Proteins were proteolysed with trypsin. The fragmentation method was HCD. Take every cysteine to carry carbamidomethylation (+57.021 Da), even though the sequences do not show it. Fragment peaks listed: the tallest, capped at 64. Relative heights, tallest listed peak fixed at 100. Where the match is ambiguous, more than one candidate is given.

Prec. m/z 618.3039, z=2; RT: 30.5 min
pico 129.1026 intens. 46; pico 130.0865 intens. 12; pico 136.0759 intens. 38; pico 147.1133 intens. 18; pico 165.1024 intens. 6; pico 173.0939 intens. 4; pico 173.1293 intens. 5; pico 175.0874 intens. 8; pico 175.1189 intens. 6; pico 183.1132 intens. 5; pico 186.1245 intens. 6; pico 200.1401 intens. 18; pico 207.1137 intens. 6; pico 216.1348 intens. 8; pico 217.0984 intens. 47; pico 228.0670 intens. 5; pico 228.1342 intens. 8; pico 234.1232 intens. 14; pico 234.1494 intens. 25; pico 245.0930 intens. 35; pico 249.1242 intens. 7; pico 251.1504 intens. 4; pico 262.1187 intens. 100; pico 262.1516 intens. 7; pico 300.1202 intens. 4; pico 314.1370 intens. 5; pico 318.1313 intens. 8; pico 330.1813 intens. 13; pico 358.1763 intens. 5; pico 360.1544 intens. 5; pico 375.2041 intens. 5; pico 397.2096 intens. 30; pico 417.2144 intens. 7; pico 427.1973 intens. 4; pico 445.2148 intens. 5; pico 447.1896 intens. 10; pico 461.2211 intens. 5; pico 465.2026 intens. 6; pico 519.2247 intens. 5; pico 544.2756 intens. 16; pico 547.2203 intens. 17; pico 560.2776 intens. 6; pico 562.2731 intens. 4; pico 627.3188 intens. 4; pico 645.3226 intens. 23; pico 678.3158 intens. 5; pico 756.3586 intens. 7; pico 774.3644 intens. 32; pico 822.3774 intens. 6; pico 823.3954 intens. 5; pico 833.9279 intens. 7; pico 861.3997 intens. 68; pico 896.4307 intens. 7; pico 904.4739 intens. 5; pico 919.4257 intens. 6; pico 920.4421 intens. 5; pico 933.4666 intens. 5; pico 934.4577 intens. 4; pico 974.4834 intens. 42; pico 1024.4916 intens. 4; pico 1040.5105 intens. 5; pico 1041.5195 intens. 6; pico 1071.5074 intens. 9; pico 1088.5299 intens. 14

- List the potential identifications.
  FNLSETFYSK, 99%

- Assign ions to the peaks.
    262.1187 b2
  861.3997 y7
  129.1026 y1-H2O
  974.4834 y8
  136.0759 immonium Y
  245.0930 b2-NH3
  774.3644 y6
  397.2096 y3
  234.1494 y2
  645.3226 y5
  147.1133 y1
  200.1401 int(NL-CO)
  544.2756 y4
  1088.5299 y9
  234.1232 a2
  130.0865 y1-NH3
  1071.5074 y9-NH3
  228.1342 int(NL)
  216.1348 y2-H2O
  318.1313 int(SET)
  756.3586 y6-H2O
  249.1242 int(TF)
  822.3774 b7-NH3
  445.2148 b4-NH3
  375.2041 b3
  358.1763 b3-NH3
  627.3188 y5-H2O
  300.1202 int(SET-H2O)

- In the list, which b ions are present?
  b2 and b3.

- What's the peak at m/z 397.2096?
  That peak, m/z 397.2096, is y3: the last 3 residues (YSK), charge 1+.

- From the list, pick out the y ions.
  y1, y2, y3, y4, y5, y6, y7, y8 and y9.

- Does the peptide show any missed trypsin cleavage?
  The peptide contains none.